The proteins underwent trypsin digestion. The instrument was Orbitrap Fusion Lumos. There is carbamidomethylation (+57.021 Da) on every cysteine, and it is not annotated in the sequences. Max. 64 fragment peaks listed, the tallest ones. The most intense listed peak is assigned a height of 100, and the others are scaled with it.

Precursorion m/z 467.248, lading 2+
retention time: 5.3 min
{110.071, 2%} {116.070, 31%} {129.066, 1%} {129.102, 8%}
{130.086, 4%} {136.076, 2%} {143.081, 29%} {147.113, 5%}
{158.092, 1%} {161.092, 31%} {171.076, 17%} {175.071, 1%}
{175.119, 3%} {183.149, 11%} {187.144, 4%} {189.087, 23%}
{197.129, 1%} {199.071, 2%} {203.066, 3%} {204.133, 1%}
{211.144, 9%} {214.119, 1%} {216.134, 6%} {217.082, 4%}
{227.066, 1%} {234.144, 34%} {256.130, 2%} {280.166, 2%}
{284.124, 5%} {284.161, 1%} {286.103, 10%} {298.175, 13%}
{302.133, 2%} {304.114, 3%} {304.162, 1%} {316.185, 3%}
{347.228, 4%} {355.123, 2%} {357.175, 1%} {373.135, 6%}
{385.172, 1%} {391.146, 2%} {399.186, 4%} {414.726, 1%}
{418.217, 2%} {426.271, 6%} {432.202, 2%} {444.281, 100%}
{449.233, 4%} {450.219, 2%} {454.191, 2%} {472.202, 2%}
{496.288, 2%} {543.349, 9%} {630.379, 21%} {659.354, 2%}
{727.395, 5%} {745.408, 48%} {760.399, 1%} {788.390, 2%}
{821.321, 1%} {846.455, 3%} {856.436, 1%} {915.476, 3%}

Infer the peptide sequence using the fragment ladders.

Precursor m/z 467.248 at 2+ works out to 932.481 Da neutral mass.

For the y series, read from the C-terminus and start from water plus a proton (19.018):
y1 147.113: +128.095 = K
y2 234.144: +87.031 = S
y3 347.228: +113.084 = L/I
y4 444.281: +97.053 = P
y5 543.349: +99.068 = V
y6 630.379: +87.030 = S
y7 745.408: +115.029 = D
y8 846.455: +101.047 = T
Intact peptide (MH+) less the final y ion: 87.03 = S

b ladder as read from the N-terminus, with a proton (1.007) as the base:
b2 189.087: +188.080 = a gap that fits G + M, or S + T (order open)
b3 304.114: +115.027 = D
b4 391.146: +87.032 = S

The matched sequence, STDSVPISK, has a theoretical mass of 932.481 Da. The mass differences alone cannot distinguish L from I.

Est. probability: 99%
Fragment matches: 147.113 (y1), 234.144 (y2), 347.228 (y3), 444.281 (y4), 543.349 (y5), 630.379 (y6), 745.408 (y7), 846.455 (y8), 189.087 (b2), 304.114 (b3), 391.146 (b4), 129.102 (y1-18), 130.086 (y1-17), 216.134 (y2-18), 426.271 (y4-18), 727.395 (y7-18), 414.726 (y8-18^2), 171.076 (b2-18), 286.103 (b3-18), 373.135 (b4-18), 472.202 (b5-18), 161.092 (a2), 175.071 (int DS-28), 183.149 (int PI-28), 197.129 (int VP), 199.071 (int TD-18), 203.066 (int DS), 211.144 (int PI), 217.082 (int TD), 280.166 (int PIS-18), 284.124 (int DSV-18), 284.161 (int SVP), 298.175 (int PIS), 302.133 (int DSV), 399.186 (int DSVP)